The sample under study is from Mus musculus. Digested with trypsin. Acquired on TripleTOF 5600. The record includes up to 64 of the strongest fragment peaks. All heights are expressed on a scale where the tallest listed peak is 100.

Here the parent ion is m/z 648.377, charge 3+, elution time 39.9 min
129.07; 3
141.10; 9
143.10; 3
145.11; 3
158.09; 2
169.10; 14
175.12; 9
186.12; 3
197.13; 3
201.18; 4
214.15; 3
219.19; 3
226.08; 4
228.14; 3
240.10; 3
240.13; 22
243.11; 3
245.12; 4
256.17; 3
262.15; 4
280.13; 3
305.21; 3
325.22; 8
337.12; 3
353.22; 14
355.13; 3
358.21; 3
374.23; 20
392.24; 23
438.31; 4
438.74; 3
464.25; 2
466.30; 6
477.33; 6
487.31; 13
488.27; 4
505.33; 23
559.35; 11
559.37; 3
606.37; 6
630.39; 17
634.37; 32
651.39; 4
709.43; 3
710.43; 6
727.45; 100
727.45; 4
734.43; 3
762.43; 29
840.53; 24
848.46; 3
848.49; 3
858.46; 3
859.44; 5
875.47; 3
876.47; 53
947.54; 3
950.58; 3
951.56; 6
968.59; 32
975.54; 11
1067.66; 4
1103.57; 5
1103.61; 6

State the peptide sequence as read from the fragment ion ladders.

The precursor has m/z 648.377 and charge 3+, which gives a neutral mass of 1942.109 Da.

Reading the y ions from the C-terminus, with water plus a proton (19.018) as the start:
y1 175.12: +156.10 = R
y2 262.15: +87.03 = S
y? 559.35: +297.20 = a gap of unknown composition
y? 630.39: +71.04 = A
y? 727.45: +97.06 = P
y? 840.53: +113.08 = L/I
y? 968.59: +128.06 = Q
y? 1067.66: +99.07 = V
Gap from the last y ion to MH+: 875.46 = a gap of unknown composition

b series (read from the N-terminus; start 1.007, a proton):
b1 392.24: +391.23 = S with the terminal +304.21
b2 505.33: +113.09 = L/I
b3 634.37: +129.04 = E
b4 762.43: +128.06 = Q
b5 876.47: +114.04 = N
b6 975.54: +99.07 = V
b7 1103.61: +128.07 = Q

Partial sequence: (itraq8)-SLEQNVQLPA[297.20 Da]SR. Leu and Ile weigh the same, so both are written L.

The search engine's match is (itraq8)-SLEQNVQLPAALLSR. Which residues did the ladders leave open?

297.20 = ALL (calculated 297.205)
Whole peptide: calculated 1942.115 Da, measured 1942.109.

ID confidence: 0.99
Interpreted peaks: y1 = 175.12 | y2 = 262.15 | y5 = 559.35 | y6 = 630.39 | y7 = 727.45 | y8 = 840.53 | y9 = 968.59 | y10 = 1067.66 | b1 = 392.24 | b2 = 505.33 | b3 = 634.37 | b4 = 762.43 | b5 = 876.47 | b6 = 975.54 | b7 = 1103.61 | y1-NH3 = 158.09 | y2-NH3 = 245.12 | y3-NH3 = 358.21 | y7-H2O = 709.43 | y9-H2O = 950.58 | y9-NH3 = 951.56 | b2-H2O = 487.31 | b5-H2O = 858.46 | b5-NH3 = 859.44 | a2 = 477.33 | a3 = 606.37 | a4 = 734.43 | a6 = 947.54 | int PA-CO = 141.10 | int PA = 169.10 | int VQ = 228.14 | int PAA = 240.13 | int QN = 243.11 | int AAL = 256.17 | int LPAA = 353.22 | int PAALL = 466.30 | whole tag = 305.21